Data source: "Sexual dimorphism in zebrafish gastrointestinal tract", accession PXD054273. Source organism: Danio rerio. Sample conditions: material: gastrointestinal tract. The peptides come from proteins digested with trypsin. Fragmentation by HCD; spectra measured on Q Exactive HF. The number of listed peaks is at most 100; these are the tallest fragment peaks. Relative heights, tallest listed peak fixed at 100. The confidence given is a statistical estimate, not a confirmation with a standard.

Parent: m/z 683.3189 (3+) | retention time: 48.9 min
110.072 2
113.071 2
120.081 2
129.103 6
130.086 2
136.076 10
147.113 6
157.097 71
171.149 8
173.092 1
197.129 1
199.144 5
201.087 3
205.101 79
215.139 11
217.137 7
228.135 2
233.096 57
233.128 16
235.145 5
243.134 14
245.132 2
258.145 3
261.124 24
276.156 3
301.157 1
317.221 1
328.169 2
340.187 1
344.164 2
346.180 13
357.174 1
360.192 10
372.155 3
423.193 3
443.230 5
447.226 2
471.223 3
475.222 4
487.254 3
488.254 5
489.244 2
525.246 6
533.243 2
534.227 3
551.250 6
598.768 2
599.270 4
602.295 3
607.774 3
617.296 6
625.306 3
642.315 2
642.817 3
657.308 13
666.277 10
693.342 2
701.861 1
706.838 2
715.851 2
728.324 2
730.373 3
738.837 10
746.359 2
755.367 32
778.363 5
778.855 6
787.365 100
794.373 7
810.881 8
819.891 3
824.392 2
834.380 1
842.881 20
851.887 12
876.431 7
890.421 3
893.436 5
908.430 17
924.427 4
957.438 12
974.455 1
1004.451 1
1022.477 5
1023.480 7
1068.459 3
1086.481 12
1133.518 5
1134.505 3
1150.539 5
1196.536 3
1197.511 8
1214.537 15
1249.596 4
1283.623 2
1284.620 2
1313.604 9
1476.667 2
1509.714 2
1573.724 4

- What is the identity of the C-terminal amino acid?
  Lysine, K.

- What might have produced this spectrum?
  TMLEPYVQEYKDQM(ox)EK
How sure: 99%

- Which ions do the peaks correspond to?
  y12++ = 787.365 | a2 = 205.101 | b2 = 233.096 | y12-CH4SO++ = 755.367 | internal PY = 261.124 | y13-H2O++ = 842.881 | y14++ = 908.430 | internal PY-CO = 233.128 | y9 = 1214.537 | internal LE = 243.134 | y10++ = 657.308 | b3 = 346.180 | y13++ = 851.887 | y8 = 1086.481 | y7 = 957.438 | internal LE-CO = 215.139 | y11++ = 738.837 | internal PYV = 360.192 | immonium Y = 136.076 | y5 = 666.277 | y10 = 1313.604 | y9-NH3 = 1197.511 | y6 = 794.373 | y14-CH4SO++ = 876.431 | internal ML-CO = 217.137 | y12-NH3++ = 778.855 | y4 = 551.250 | internal PYVQE = 617.296 | y1-H2O = 129.103 | y1 = 147.113 | y9-CH4SO = 1150.539 | internal PYVQ = 488.254 | y8-CH4SO = 1022.477 | y7-CH4SO = 893.436 | y12-H2O++ = 778.363 | b4 = 475.222 | y12 = 1573.724 | y6-CH4SO = 730.373 | y13-CH4SO++ = 819.891 | y9-H2O = 1196.536 | y10-CH4SO++ = 625.306 | y9++ = 607.774 | y2 = 276.156 | y3 = 423.193 | y8-H2O = 1068.459 | y4-CH4SO = 487.254 | y4-NH3 = 534.227 | y2-H2O = 258.145 | y1-NH3 = 130.086 | b3-H2O = 328.169 | y11 = 1476.667 | internal ML = 245.132 | internal VQ = 228.135 | y11-CH4SO++ = 706.838 | a4 = 447.226 | y9-H2O++ = 598.768 | y4-H2O = 533.243 | internal LEP = 340.187

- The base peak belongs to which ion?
  The ion at m/z 787.365 is y12++, corresponding to the last 12 residues (PYVQEYKDQMEK), charge 2+.

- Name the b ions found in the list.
  b2, b3 and b4.

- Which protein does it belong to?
  Apolipoprotein A-Ib (apoa1b, A0A0R4IKF0), residues 199 to 214.